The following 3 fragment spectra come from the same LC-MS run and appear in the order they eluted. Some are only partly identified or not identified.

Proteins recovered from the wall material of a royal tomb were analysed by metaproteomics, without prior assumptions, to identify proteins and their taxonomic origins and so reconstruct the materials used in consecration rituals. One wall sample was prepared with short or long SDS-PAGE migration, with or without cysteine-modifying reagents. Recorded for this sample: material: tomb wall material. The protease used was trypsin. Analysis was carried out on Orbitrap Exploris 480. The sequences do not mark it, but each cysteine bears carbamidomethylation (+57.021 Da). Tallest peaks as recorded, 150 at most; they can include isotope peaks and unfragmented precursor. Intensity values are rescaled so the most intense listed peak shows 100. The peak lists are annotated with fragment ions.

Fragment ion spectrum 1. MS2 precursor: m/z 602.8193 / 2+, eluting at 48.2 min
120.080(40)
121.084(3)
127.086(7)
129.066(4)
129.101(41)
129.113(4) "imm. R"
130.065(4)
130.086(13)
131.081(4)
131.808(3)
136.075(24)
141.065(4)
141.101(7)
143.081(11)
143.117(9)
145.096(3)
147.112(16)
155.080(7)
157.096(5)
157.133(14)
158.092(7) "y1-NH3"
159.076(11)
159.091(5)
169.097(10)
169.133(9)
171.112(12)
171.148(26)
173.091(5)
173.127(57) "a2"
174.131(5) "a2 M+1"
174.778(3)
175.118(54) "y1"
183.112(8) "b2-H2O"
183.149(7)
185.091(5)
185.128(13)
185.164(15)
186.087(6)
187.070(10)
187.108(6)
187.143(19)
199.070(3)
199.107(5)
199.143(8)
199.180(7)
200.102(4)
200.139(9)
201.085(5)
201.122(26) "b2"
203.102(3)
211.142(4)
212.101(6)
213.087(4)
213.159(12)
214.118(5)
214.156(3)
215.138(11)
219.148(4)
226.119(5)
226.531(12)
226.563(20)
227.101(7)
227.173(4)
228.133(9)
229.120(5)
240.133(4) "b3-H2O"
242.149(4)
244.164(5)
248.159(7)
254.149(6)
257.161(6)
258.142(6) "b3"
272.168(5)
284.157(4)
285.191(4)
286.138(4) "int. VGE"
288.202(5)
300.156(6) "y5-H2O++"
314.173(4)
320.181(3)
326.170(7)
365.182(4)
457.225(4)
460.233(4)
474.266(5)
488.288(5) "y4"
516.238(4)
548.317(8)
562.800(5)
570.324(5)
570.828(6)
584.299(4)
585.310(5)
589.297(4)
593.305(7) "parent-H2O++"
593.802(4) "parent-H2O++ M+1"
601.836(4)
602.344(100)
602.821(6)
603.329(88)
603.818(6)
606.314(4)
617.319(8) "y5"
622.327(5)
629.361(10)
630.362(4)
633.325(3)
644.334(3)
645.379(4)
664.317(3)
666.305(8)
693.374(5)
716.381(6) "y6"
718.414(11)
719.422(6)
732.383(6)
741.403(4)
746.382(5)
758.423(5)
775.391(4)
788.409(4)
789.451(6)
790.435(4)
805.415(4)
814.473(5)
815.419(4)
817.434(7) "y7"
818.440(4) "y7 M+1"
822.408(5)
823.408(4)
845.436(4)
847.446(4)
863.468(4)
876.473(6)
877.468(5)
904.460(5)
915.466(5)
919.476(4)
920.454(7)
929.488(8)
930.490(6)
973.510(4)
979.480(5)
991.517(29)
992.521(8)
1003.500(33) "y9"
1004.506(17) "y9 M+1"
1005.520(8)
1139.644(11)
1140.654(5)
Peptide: TVGETVEELAR as its M+1 isotope
Confidence: 99%
Also possible: none
Modified residues: none
Elemental formula: C50H86N14O20
Explained intensity: 20%

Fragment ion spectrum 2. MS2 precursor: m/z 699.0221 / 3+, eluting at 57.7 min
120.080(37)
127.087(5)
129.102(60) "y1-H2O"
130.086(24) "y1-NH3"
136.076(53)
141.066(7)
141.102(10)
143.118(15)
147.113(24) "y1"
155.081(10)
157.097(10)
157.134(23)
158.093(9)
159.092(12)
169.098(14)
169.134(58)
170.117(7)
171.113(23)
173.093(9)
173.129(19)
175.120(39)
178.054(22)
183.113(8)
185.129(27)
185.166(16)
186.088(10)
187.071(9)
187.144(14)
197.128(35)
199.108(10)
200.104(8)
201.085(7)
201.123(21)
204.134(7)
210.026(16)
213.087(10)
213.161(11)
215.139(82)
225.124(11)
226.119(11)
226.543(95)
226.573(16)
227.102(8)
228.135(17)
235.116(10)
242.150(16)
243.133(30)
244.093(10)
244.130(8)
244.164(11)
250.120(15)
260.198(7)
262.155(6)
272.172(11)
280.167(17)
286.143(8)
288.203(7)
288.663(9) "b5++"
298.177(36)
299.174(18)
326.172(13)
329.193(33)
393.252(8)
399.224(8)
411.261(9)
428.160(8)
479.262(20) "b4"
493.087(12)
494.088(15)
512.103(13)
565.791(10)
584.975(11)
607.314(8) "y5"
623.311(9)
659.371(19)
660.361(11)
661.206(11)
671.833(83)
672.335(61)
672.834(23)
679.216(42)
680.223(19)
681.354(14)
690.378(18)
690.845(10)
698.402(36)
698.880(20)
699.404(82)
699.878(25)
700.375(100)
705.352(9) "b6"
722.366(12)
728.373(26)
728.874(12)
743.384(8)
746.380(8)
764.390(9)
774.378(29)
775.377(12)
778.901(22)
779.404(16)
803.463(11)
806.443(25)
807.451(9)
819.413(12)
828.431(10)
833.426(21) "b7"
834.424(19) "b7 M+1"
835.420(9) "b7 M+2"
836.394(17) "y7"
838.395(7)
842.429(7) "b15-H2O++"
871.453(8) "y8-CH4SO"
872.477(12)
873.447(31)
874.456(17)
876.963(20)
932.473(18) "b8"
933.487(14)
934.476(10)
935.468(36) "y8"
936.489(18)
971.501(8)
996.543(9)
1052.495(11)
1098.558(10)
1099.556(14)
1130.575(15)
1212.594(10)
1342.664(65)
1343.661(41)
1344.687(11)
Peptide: HVEIPEQVVQVNDDVM(+15.99)VK as its M+1 isotope
Confidence: 60%
Also possible: none

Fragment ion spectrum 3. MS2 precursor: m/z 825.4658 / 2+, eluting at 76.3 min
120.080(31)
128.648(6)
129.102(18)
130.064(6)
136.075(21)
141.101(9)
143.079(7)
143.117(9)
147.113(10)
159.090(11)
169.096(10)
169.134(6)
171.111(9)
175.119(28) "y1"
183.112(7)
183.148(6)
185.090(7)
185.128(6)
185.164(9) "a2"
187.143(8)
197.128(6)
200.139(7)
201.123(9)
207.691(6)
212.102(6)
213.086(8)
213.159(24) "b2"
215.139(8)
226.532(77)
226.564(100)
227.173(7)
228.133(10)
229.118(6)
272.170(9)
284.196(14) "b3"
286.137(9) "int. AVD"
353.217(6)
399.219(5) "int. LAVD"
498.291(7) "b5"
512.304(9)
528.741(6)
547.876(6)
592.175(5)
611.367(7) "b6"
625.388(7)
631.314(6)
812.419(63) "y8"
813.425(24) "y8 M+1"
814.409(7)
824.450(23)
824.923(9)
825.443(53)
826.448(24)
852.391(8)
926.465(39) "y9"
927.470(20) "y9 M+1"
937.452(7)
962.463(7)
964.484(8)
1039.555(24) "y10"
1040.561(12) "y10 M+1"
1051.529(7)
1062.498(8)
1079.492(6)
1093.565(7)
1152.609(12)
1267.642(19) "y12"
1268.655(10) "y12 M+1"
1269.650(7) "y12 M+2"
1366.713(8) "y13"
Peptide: VLAVDLLNPSPAAE(+14.02)AR
Confidence: 80%
Also possible: none